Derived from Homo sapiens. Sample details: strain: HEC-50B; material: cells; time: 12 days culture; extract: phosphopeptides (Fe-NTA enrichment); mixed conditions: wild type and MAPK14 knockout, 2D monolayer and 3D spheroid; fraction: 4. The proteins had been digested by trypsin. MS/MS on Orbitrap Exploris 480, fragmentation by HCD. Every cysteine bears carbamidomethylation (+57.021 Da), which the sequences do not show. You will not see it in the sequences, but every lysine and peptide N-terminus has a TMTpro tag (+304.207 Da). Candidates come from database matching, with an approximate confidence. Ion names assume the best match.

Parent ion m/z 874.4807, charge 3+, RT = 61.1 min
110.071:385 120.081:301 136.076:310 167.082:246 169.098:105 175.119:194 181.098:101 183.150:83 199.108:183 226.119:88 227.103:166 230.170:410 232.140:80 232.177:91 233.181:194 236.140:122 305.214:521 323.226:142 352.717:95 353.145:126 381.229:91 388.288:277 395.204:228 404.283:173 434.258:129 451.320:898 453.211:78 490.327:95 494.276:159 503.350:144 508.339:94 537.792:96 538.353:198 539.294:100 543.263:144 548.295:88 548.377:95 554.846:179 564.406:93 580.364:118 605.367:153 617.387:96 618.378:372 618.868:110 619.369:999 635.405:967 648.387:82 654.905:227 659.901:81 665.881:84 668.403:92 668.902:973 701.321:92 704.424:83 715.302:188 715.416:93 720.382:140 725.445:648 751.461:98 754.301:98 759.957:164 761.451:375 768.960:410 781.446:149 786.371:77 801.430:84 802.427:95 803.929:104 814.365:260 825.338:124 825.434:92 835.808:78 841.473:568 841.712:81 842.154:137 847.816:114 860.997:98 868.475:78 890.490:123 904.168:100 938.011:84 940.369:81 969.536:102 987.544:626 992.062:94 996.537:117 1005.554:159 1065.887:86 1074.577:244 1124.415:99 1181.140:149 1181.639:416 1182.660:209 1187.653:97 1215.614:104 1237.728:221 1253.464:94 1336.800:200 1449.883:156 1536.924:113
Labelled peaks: 451.320 -> y1, 538.353 -> y2, 635.405 -> y3, 543.263 -> y7++, 434.258 -> b1, 490.327 -> b3++, 554.846 -> b4++, 1237.728 -> b5, 619.369 -> b5++, 1336.800 -> b6, 668.902 -> b6++, 1449.883 -> b7, 725.445 -> b7++, 1536.924 -> b8, 768.960 -> b8++, 618.378 -> y3-NH3, 704.424 -> y4-H3PO4, 352.717 -> y4-H3PO4++, 761.451 -> y5-H3PO4, 381.229 -> y5-H3PO4++, 890.490 -> y6-H3PO4, 987.544 -> y7-H3PO4, 494.276 -> y7-H3PO4++, 1074.577 -> y8-H3PO4, 537.792 -> y8-H3PO4++, 1187.653 -> y9-H3PO4, 659.901 -> b6-H2O++, 759.957 -> b8-H2O++, 868.475 -> p-H2O+++, 199.108 -> int PE-CO, 227.103 -> int PE, 305.214 -> tag ion
Match: EKIEEVLSPEGS(+79.97)PSK
How sure: almost certain
Other candidates: none
Mods: phosphorylation on S12 | Elemental formula: C94[13C]21H193N20[15N]6O39P | Theoretical neutral mass: 2620.4183 Da | Bond coverage: 10 of 14 | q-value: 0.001 | Organism: Homo sapiens | Cleavage: one end was not made by the enzyme